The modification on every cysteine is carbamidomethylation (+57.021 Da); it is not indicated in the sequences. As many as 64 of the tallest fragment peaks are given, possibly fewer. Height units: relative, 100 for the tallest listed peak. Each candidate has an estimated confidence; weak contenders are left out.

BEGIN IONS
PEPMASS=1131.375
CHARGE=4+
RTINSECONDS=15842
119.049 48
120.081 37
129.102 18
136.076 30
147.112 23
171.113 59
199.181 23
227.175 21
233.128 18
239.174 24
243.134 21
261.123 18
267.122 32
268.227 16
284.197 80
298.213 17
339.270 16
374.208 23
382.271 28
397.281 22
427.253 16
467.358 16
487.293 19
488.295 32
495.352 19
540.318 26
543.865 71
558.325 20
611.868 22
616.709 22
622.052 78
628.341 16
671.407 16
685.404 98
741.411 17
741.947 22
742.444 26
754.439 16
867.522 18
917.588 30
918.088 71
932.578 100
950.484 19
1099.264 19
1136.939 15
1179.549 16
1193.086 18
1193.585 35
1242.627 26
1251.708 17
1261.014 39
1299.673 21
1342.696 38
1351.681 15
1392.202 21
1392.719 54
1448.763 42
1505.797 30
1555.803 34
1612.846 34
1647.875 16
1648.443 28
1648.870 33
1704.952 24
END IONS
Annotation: [(950.48, "y7"), (1179.55, "y9 +ND"), (1193.09, "y19^2"), (1242.63, "y20^2 +V"), (1342.70, "y22^2 +SI"), (1392.20, "y23^2 +V"), (1448.76, "y24^2 +I"), (1555.80, "y26^2 +TI"), (1647.88, "y28^2 +AL"), (1261.01, "y32^3"), (171.11, "b2 +VA"), (284.20, "b3 +L"), (397.28, "b4 +L"), (741.41, "b7 +ETN"), (298.21, "int. ALL"), (374.21, "int. PYL"), (427.25, "int. ALLE"), (487.29, "int. PYLL"), (558.33, "int. PYLLA"), (671.41, "int. PYLLAL"), (120.08, "immonium F"), (136.08, "immonium Y"), (1193.59, "y19^2+i")]
Call: VALLETNPYLLALTIIVSIVHSVFEFLAFKNDIQFWNSR picked at isotope +1 (90%)
Modified residues: none
Elemental formula: C216H330N50O56
Calculated monoisotopic mass: 4520.4512 Da
Intensity explained: 34%
Backbone bonds with an ion: 13 of 38
Residues the ladder does not order: V1-A2, E5-N7, P8-L11, A12-L13, T14-I15, S18-I19, H21-K30, N31-D32, I33-R39

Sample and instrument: The sample comes from Homo sapiens. Conditions of this sample: material: cell line; strain: SNU119. Peptides were generated by digestion with trypsin. Fragmentation type: HCD.